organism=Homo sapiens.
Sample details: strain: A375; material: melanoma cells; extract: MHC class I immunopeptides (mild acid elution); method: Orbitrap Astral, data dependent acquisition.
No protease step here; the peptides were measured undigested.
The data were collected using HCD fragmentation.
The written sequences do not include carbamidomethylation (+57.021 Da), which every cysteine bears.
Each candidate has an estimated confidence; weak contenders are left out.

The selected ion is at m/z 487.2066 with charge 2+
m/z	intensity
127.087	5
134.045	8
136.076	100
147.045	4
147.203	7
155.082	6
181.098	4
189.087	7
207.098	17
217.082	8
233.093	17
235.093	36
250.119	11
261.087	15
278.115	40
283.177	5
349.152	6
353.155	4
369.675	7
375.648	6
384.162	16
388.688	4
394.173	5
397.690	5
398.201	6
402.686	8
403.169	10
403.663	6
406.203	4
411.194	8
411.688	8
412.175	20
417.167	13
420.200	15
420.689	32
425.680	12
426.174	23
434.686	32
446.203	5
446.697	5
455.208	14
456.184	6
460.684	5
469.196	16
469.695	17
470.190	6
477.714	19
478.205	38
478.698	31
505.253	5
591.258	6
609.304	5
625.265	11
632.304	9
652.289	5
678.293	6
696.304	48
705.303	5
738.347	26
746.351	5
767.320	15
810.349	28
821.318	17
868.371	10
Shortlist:
- YNARM(ox)DTS (confidence 99%)
Elemental formula: C38H60N12O16S
Calculated monoisotopic mass: 972.3971 Da
Cleavages seen: 7 of 7
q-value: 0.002
Neutral mass: 972.399 Da
Ion assignments:
207.10: y2
625.27: y5
696.30: y6
810.35: y7
278.12: b2
349.15: b3
505.25: b4
652.29: b5
767.32: b6
384.16: b6^2
868.37: b7
434.69: b7^2
189.09: y2-H2O
632.30: y6-CH4SO
678.29: y6-H2O
746.35: y7-CH4SO
261.09: b2-NH3
375.65: b6-NH3^2
425.68: b7-H2O^2
426.17: b7-NH3^2
250.12: a2
455.21: prec-CH4SO^2
478.21: prec-H2O^2
478.70: prec-NH3^2
217.08: DT internal
136.08: imm(Y)